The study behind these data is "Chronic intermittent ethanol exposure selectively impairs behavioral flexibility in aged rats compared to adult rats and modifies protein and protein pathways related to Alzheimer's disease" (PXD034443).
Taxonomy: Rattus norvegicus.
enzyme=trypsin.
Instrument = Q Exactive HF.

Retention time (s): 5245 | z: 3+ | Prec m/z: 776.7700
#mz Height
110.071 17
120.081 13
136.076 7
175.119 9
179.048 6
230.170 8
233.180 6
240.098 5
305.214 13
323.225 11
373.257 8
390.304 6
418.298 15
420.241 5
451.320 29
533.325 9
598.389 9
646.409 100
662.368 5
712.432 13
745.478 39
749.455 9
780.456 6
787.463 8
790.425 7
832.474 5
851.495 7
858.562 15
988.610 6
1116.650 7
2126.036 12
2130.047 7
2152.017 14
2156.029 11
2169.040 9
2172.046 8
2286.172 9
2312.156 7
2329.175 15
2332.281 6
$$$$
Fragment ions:
451.32,y1 +K(+304.21)
598.39,y2 +F
712.43,y3 +N
420.24,b1 +(+304.21)-D
533.33,b2 +L
646.41,b3 +L
745.48,b4 +V
858.56,b5 +L
1116.65,b7 +EE
120.08,imm. F
305.21,intact tag
Match: (+304.21)-DLLVLEEQEGSVNFK(+304.21), firm, 99%
Elemental formula: C92[13C]14H172N20[15N]4O33 | Theoretical neutral mass: 2327.2870 Da | Explained intensity: 50% | Bond coverage: 9 of 14 | Observed mass: 2327.288 Da | Residues the ladder does not order: Q8-V12